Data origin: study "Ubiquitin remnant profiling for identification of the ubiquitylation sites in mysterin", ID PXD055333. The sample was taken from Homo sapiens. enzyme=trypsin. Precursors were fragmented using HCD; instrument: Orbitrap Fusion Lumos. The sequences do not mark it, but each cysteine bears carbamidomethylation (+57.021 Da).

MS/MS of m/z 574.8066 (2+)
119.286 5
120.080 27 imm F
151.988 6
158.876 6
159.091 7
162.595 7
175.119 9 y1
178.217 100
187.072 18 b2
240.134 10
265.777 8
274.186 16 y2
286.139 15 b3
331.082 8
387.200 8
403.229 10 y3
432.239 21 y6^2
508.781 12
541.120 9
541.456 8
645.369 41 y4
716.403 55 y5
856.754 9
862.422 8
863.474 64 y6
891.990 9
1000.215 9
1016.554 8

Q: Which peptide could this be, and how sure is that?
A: EGVFAK(gg)EVR
Probability correct: 0.99
Not ruled out: none

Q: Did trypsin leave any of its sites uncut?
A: Missed sites: 0.